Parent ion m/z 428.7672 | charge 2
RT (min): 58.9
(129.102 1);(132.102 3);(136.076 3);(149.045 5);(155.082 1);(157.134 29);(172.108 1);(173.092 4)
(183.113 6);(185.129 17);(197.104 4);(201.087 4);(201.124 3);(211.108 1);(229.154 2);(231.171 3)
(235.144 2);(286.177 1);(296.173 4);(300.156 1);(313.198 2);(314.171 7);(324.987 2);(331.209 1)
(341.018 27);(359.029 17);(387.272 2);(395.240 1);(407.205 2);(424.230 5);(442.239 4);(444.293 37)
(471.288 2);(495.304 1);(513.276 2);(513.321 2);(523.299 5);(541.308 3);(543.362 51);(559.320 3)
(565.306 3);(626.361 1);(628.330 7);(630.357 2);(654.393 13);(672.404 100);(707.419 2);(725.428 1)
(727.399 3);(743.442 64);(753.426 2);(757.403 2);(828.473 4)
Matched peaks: y1 +L (132.102), y2 +V (231.171), y3 +R (387.272), y4 +G (444.293), y5 +V (543.362), y6 +E (672.404), y7 +A (743.442), b2 +LA (185.129), b3 +E (314.171), b6 +VGR (626.361), b7 +V (725.428), y6-H2O (654.393), b7-H2O (707.419), a2 (157.134), a3 (286.177), internal AE-CO (173.092), internal AE (201.087), internal AEV (300.156), internal VGR (313.198), internal EVGR (442.239)
Candidate peptides:
* LAEVGRVL [0.99]
Modified residues: none | Calculated monoisotopic mass: 855.5178 Da | Error: +2.4 ppm | Explained intensity: 73% | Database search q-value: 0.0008 | From protein: eEF1A lysine and N-terminal methyltransferase (METTL13, Q8N6R0) | Precursor neutral mass: 855.520 Da

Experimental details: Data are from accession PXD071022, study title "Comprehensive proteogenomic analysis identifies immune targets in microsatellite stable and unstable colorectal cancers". Organism(s): Homo sapiens. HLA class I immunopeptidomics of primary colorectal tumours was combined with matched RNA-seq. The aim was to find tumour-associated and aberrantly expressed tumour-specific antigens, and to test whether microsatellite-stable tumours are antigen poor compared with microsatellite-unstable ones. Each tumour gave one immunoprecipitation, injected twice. Experimental condition: material: primary tumor tissue (large intestine); clinical group: colorectal adenocarcinoma; extract: HLA class I peptides (W6/32 immunoprecipitation). Sample preparation did not include digestion with a protease. Spectra from Orbitrap Ascend.